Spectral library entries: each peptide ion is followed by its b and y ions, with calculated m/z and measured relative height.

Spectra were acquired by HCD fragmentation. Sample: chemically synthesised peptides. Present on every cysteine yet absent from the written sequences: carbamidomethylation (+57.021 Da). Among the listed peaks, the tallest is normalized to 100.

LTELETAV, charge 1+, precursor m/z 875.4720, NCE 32
118.086 3 y1+
189.123 8 y2+
215.139 40 b2+
290.171 5 y3+
344.182 100 b3+
457.266 22 b4+
586.308 11 b5+
687.356 5 b6+
758.393 6 b7+

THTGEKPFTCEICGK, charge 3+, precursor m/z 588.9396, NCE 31
147.113 6 y1+
204.134 15 y2+
239.114 100 b2+
340.162 12 b3+
364.165 25 y3+
376.190 2 b7++
383.665 1 y6++
397.183 2 b4+
434.189 1 y7++
449.725 3 b8++
477.249 12 y4+
500.248 1 b9++
526.226 9 b5+
556.249 15 y9++
580.264 2 b10++
606.292 8 y5+
620.297 14 y10++
644.785 5 b11++
654.321 4 b6+
684.818 2 y11++
701.327 2 b12++
713.329 19 y12++
763.853 66 y13++
766.322 16 y6+
867.370 21 y7+
1014.438 10 y8+
1111.491 44 y9+
1239.586 1 y10+

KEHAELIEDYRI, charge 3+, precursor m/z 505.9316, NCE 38
132.102 2 y1+
198.106 2 b3++
233.624 2 b4++
258.145 4 b2+
288.203 7 y2+
298.145 16 b5++
354.687 14 b6++
395.204 12 b3+
411.229 1 b7++
451.266 100 y3+
466.241 8 b4+
566.293 27 y4+
595.283 28 b5+
695.336 57 y5+
708.367 30 b6+
808.420 16 y6+
821.452 2 b7+
921.504 4 y7+